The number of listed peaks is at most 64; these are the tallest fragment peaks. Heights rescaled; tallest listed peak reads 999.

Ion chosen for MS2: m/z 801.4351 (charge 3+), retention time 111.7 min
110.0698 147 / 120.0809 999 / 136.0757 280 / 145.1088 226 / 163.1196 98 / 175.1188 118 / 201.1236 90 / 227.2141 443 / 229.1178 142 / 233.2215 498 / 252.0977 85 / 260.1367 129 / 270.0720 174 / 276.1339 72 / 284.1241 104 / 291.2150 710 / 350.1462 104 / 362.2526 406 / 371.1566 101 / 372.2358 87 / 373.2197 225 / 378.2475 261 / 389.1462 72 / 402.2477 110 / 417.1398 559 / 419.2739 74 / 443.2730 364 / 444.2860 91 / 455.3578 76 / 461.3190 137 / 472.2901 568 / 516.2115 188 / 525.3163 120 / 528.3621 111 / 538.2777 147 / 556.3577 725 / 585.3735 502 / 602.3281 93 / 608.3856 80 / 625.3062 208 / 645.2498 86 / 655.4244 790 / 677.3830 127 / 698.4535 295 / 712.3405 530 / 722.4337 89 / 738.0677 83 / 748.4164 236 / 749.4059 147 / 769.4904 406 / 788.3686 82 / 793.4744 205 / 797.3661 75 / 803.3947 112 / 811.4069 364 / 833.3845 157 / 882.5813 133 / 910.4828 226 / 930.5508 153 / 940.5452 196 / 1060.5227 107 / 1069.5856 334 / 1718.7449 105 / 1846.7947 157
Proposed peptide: (itraq4)-DLVILAILPDHISPADLEENA (fairly high, 90%)
Modifications: an iTRAQ 4-plex tag on the N-terminus | Precursor error: -1.2 ppm | Share of listed intensity explained: 18% | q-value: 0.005 | Neutral mass: 2401.283 Da | Stretches of unproven order: L8-A21
Annotated peaks:
immonium H	110.0698
tag ion	145.1088
b(1)	260.1367
b(2)	373.2197
a(3)	444.2860
b(3)	472.2901
b(4)	585.3735
b(5)	698.4535
b(6)	769.4904
b(7)	882.5813

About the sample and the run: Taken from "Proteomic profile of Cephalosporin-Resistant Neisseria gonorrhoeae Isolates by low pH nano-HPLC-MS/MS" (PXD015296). Sample from Neisseria gonorrhoeae. Experimental condition: material: cells; medium: GC agar; time: 20 h growth; extract: whole-cell lysate, tryptic peptides; itraq channels: reference strain ATCC 49226 (114) and three cephalosporin-resistant clinical isolates (115, 116, 117). The enzyme used for digestion was trypsin. Spectrometer: Q Exactive.